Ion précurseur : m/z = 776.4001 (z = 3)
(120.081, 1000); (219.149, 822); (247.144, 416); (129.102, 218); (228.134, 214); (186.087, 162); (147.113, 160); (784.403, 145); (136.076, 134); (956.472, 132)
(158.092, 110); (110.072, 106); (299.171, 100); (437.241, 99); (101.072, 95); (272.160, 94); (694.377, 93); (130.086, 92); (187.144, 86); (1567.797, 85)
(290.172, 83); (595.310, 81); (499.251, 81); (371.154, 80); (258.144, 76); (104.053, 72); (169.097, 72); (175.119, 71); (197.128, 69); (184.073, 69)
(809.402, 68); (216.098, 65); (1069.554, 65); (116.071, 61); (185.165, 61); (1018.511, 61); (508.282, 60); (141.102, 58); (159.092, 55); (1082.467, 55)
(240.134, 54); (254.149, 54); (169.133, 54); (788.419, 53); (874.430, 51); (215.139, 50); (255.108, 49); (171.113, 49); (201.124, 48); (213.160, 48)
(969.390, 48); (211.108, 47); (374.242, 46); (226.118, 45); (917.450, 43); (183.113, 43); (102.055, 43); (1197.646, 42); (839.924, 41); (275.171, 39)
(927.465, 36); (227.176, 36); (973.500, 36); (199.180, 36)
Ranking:
#1 FVINASQPASDKIFDVSAFE(me)K - 90%
Calculated monoisotopic mass: 2326.1845 Da | Mass error: -2.6 ppm | Explained intensity: 76% | Cleavages seen: 13 of 20 | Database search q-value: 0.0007 | Protein: 60S ribosomal protein L22 (NCU06661, Q1K6Z3) | Location: 20-40 | Taxon: Neurospora crassa | Precursor neutral mass: 2326.178 Da | Order not shown by the fragments: F1-V2, I3-N4, A5-Q7, P8-D11
Explained peaks:
(120.081, 1000) Imm-F; (219.149, 822) a2; (247.144, 416) b2; (129.102, 218) y1-H2O; (228.134, 214) int. IN; (186.087, 162) int. NA; (147.113, 160) y1; (784.403, 145) y14++; (136.076, 134) n/a; (956.472, 132) y8
(158.092, 110) int. NA-CO; (110.072, 106) n/a; (299.171, 100) int. INA; (437.241, 99) y3; (101.072, 95) Imm-Q; (272.160, 94) y2-H2O; (694.377, 93) y6; (130.086, 92) y1-NH3; (187.144, 86) n/a; (1567.797, 85) y14
(290.172, 83) y2; (595.310, 81) y5; (499.251, 81) int. PASDK; (371.154, 80) int. PASD; (258.144, 76) int. VSA; (104.053, 72) n/a; (169.097, 72) int. PA; (175.119, 71) n/a; (197.128, 69) n/a; (184.073, 69) n/a
(809.402, 68) y7; (216.098, 65) int. SQ; (1069.554, 65) y9; (116.071, 61) n/a; (185.165, 61) int. VI-CO; (1018.511, 61) n/a; (508.282, 60) y4; (141.102, 58) int. PA-CO; (159.092, 55) n/a; (1082.467, 55) n/a
(240.134, 54) int. VSA-H2O; (254.149, 54) n/a; (169.133, 54) n/a; (788.419, 53) n/a; (874.430, 51) n/a; (215.139, 50) n/a; (255.108, 49) n/a; (171.113, 49) n/a; (201.124, 48) n/a; (213.160, 48) int. VI
(969.390, 48) n/a; (211.108, 47) n/a; (374.242, 46) n/a; (226.118, 45) int. QP; (917.450, 43) n/a; (183.113, 43) n/a; (102.055, 43) n/a; (1197.646, 42) y10; (839.924, 41) y15-NH3++; (275.171, 39) n/a
(927.465, 36) y17++; (227.176, 36) n/a; (973.500, 36) n/a; (199.180, 36) n/a

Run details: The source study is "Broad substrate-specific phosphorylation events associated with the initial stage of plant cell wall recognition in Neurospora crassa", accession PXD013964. Source organism: Neurospora crassa. The peptides result from digestion with trypsin. Acquisition instrument: Q Exactive.